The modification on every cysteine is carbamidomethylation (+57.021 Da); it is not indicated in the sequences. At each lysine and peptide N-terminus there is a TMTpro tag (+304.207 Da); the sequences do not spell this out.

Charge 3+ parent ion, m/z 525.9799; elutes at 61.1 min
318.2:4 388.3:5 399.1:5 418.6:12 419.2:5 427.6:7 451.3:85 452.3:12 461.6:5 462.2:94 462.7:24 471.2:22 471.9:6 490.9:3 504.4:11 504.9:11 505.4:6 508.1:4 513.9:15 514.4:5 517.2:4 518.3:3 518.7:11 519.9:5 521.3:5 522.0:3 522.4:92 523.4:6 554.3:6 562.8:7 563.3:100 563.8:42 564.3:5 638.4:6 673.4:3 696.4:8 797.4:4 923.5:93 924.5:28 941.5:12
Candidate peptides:
1. EYVTGSIAK, 99%
Modifications: only the fixed ones | Elemental formula: C59[13C]14H120N12[15N]4O21 | Monoisotopic mass: 1574.9165 Da | Intensity explained: 76% | Backbone bonds with an ion: 5 of 8 | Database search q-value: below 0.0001 | Source protein: Htaa domain-containing protein (KY5_2269c, A0A291Q726) | Location: 259-267 | Taxon: Streptomyces formicae | Observed mass: 1574.918 Da
Annotation:
* 451.3 = y1
* 522.4 = y2
* 318.2 = y3(2+)
* 696.4 = b3
* 797.4 = b4
* 941.5 = b6
* 471.2 = b6(2+)
* 563.3 = b8(2+)
* 504.4 = y2-18
* 418.6 = b5-18(2+)
* 923.5 = b6-18
* 462.2 = b6-18(2+)
* 518.7 = b7-18(2+)
* 554.3 = b8-18(2+)
* 452.3 = y1 iso1
* 523.4 = y2 iso1
* 924.5 = b6-18 iso1

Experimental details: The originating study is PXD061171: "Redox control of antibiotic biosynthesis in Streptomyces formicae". The sample originates from Streptomyces formicae. Sample conditions: material: whole-cell biomass; medium: SFM agar; time: 5 days growth. Peptides were generated by digestion with trypsin. Which instrument and fragmentation? Orbitrap Eclipse and CID. Fragments were measured at unit resolution, so match them within 0.5 m/z.